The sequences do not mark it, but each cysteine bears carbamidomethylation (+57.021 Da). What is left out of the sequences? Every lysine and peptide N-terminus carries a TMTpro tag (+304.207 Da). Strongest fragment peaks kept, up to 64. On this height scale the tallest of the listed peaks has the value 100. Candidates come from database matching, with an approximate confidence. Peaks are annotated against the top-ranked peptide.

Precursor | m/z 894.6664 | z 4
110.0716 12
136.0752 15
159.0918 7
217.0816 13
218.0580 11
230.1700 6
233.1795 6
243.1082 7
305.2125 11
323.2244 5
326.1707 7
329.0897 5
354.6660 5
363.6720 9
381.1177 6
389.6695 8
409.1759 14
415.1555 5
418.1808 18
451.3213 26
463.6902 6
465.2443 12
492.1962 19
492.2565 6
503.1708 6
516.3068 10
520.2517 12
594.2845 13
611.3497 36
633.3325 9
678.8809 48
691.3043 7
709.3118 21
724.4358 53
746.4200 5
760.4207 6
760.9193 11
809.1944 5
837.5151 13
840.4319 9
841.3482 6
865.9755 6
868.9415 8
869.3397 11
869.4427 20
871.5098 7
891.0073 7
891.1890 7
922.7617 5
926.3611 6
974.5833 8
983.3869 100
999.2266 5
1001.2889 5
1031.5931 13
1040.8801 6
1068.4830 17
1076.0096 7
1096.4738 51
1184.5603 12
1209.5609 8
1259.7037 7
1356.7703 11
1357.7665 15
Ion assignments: 451.32 = y1 +K, 611.35 = y2 +C, 724.44 = y3 +L, 837.52 = y4 +I, 974.58 = y5 +H, 1031.59 = y6 +G, 516.31 = y6(2+), 1259.70 = y8 +LD, 1356.77 = y9 +P, 678.88 = y9(2+), 760.42 = y10(2+) +Y, 840.43 = y11(2+) +C, 868.94 = y12(2+) +G, 1076.01 = y16(2+), 465.24 = b1 +C, 594.28 = b2 +E, 709.31 = b3 +D, 869.34 = b4 +C, 926.36 = b5 +G, 983.39 = b6 +G, 1096.47 = b7 +L, 1209.56 = b8 +L, 691.30 = b3-H2O, 841.35 = a4, 1068.48 = a7, 217.08 = int. SE, 218.06 = int. CG, 243.11 = int. NQ, 326.17 = int. PLD, 415.16 = int. GDNQ, 520.25 = int. PLDGH, 633.33 = int. PLDGHI, 110.07 = H immonium, 136.08 = Y immonium, 305.21 = tag ion, 760.92 = y10(2+) M+1, 1357.77 = y9 M+1
Hits:
1. CEDCGGLLSEGDNQGCYPLDGHILCK (prob. 0.99)
Elemental formula: C136[13C]14H237N37[15N]4O51S4 | Monoisotopic mass: 3574.6446 Da | Explained intensity: 74% | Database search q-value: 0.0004 | Protein: Lipoma-preferred partner (LPP, Q93052) | Position in protein: 569-594 | Observed mass: 3574.636 Da | Residues whose order the peaks leave open: S9-E10, G11-Q14, L19-D20

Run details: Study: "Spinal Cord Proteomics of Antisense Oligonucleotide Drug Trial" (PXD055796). Sample origin: Homo sapiens. Experimental condition: run type: fraction series; material: spinal cord tissue; extract: high-pH reversed-phase peptide fraction; fraction: 62. Proteolysis: trypsin. Mass spectrometer: Orbitrap Astral. Fragmentation method: HCD.